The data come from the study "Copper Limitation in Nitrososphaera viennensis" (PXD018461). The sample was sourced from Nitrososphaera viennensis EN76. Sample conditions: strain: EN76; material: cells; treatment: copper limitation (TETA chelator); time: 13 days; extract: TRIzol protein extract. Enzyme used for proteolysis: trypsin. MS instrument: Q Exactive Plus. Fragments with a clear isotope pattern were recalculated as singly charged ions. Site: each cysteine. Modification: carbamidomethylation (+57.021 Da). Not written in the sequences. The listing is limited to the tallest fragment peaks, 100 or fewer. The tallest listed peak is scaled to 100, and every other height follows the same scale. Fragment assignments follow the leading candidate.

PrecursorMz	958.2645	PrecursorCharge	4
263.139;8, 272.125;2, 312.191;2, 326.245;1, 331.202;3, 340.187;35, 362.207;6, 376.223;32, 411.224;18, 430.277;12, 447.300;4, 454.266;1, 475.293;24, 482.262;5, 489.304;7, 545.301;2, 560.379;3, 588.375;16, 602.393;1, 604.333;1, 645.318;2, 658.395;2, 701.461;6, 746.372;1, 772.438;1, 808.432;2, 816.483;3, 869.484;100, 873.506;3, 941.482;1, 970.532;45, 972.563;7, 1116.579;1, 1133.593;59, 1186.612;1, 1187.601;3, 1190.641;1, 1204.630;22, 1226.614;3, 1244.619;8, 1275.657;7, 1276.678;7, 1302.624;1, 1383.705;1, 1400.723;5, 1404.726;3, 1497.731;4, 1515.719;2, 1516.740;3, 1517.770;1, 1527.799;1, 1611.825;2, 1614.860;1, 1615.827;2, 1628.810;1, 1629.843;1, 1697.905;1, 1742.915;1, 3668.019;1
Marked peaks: 869.484 y8+; 1133.593 y10+; 970.532 y9+; 340.187 PLE internal; 376.223 b3+; 475.293 b4+; 1204.630 y11+; 411.224 PLEA internal; 588.375 b5+; 430.277 y4+; 263.139 VY internal; 1275.657 y12+; 972.563 b9+; 489.304 YVLL internal; 701.461 b6+; 362.207 VYV internal; 482.262 PLEAA internal; 447.300 a4+; 1404.726 y13+; 816.483 b7+; 1187.601 y11-NH3+; 873.506 b8+; 560.379 a5+; 545.301 y5+; 312.191 LTP internal; 272.125 DGV internal; 658.395 y6+; 1517.770 y14+; 1186.612 y11-H2O+; 1614.860 y15+; 326.245 VLL internal; 1116.579 y10-NH3+; 772.438 y7+; 1697.905 y16-H2O+
Peptide candidates: {"IVYVLLDGVGDLPHPALNDLTPLEAAYTPNLDALAR": "99%"}
Modifications: none | Formula: C175H277N43O53 | Explained intensity: 89% | Backbone bonds with an ion: 19 of 35 | Protein: 2,3-bisphosphoglycerate-independent phosphoglycerate mutase (apgM, A0A060HI05) | Position in protein: 8-43 | Observed mass: 3829.029 Da | Stretches of unproven order: I1-Y3, G10-T21, A33-R36